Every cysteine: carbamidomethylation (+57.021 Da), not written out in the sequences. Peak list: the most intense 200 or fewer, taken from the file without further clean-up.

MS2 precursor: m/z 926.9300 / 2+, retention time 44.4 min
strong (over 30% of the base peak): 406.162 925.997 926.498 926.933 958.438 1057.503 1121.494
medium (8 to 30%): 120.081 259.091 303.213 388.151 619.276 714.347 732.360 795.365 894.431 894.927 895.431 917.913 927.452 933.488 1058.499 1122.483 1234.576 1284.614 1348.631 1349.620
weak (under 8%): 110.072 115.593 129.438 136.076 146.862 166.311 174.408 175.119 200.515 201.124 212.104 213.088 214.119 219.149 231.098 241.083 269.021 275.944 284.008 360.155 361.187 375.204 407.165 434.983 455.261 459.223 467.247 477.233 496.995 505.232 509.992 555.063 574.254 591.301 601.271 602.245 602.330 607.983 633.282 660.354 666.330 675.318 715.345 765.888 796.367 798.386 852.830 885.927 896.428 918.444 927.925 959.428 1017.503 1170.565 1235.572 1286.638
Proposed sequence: EEFVNIYYETM[+15.9949]DKR 0.99
PTMs: oxidation on M11; Elemental formula: C82H121N19O28S; Precursor error: +5.7 ppm; Matched intensity: 56%; Bond coverage: 10 of 13; Organism: Homo sapiens; Measured neutral mass: 1851.845 Da; Residues whose order the peaks leave open: T10-D12
Identified fragments:
y(8) 1121.494
precursor^2+ 926.933
y(7) 958.438
b(3) 406.162
y(8)-CH4SO 1057.503
b(2) 259.091
y(10) 1348.631
y(2) 303.213
imm F 120.081
precursor-CH4SO^2+ iso1 895.431
y(8)-CH4SO iso1 1058.499
precursor-CH4SO^2+ 894.927
b(3)-H2O 388.151
b(6)-H2O 714.347
y(7)-CH4SO 894.431
y(9) 1234.576
y(6) 795.365
b(6) 732.360
b(5) 619.276
precursor-H2O^2+ 917.913
y(1) 175.119
b(6)-H2O iso1 715.345
y(5) 666.330
FVN internal 361.187
b(3) iso1 407.165
VN internal 214.119
a(2) 231.098
y(5)-CH4SO 602.330
b(4) 505.232
b(5)-NH3 602.245
y(9) iso1 1235.572
y(6) iso1 796.367
a(4) 477.233
b(2)-H2O 241.083
imm Y 136.076
b(5)-H2O 601.271

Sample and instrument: The sample was taken from Homo sapiens. Frag. method: HCD.